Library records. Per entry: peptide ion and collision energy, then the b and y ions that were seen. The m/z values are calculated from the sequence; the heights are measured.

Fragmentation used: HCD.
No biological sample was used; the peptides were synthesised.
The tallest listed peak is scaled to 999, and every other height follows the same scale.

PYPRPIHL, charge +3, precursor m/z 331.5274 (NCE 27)
132.1019 250 y1
257.6423 40 b4++
261.1234 160 b2
269.1608 410 y2
306.1686 40 b5++
362.7107 60 b6++
366.7294 999 y6++
382.2449 20 y3
431.2401 40 b7++
448.2610 529 y7++
479.2976 110 y4
514.2772 50 b4
611.3300 30 b5
635.3987 70 y5
724.4141 300 b6
732.4515 220 y6

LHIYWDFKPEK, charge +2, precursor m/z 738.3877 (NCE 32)
147.1128 40 y1
251.1503 999 b2
364.2343 410 b3
373.2082 340 y3
501.3031 60 y4
527.2977 40 b4
648.3715 80 y5
681.8457 80 y10++
713.3770 20 b5
763.3985 40 y6
828.4039 30 b6
949.4778 80 y7
975.4723 20 b7
1103.5673 10 b8
1112.5411 160 y8
1225.6252 150 y9

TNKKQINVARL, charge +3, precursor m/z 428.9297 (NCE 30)
132.1019 10 y1
216.0979 160 b2
286.6794 30 y5++
288.2030 40 y2
300.6768 70 b5++
343.2214 290 y6++
344.1928 30 b3
357.2189 70 b6++
359.2401 689 y3
458.3085 759 y4
471.2982 240 y8++
472.2878 80 b4
499.2931 50 b9++
535.3456 609 y9++
572.3515 999 y5
592.3671 270 y10++
600.3464 160 b5
685.4355 260 y6
713.4304 70 b6
813.4941 260 y7
941.5891 90 y8

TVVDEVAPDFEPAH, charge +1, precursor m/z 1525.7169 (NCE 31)
156.0768 290 y1
201.1234 60 b2
227.1139 80 y2
324.1666 999 y3
415.2187 40 b4
453.2092 70 y4
544.2613 220 b5
600.2776 250 y5
643.3297 130 b6
714.3668 110 b7
812.3574 979 y7
883.3945 350 y8
982.4629 60 y9
1111.5055 60 y10
1226.5323 50 y11
1325.6008 40 y12

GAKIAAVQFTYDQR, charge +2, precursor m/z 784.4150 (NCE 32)
175.1190 255 y1
257.1608 255 b3
303.1775 823 y2
370.2449 470 b4
418.2045 59 y3
441.2820 235 b5
512.3191 157 b6
581.2678 59 y4
611.3875 157 b7
682.3155 137 y5
720.3857 78 y12++
739.4461 39 b8
829.3839 235 y6
886.5145 20 b9
957.4424 431 y7
1056.5109 372 y8
1127.5480 509 y9
1198.5851 999 y10
1265.6525 39 b12
1311.6692 372 y11

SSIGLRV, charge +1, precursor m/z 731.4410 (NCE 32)
175.0713 80 b2
274.1874 140 y2
288.1554 100 b3
345.1768 899 b4
387.2714 40 y3
444.2929 100 y4
458.2609 220 b5
557.3770 120 y5
614.3621 999 b6
644.4090 60 y6

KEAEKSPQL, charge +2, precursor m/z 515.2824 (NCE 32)
258.1448 155 b2
260.1605 200 y2
329.1819 178 b3
357.2133 999 y3
444.2453 355 y4
449.7351 333 b8++
458.2245 222 b4
586.3195 311 b5
673.3515 289 b6
770.4043 155 b7
772.4199 755 y7
901.4625 577 y8

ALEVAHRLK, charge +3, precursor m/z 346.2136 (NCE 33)
147.1128 350 y1
185.1284 110 b2
260.1969 50 y2
277.1821 270 y4++
312.7007 340 y5++
362.2348 110 y6++
416.2980 380 y3
426.7561 60 y7++
553.3569 559 y4
624.3940 999 y5
723.4624 330 y6
852.5050 150 y7

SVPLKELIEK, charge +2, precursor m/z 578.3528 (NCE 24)
147.1128 10 y1
187.1077 60 b2
485.3026 999 y8++
631.3661 10 y5
759.4611 20 y6
872.5452 20 y7
969.5979 170 y8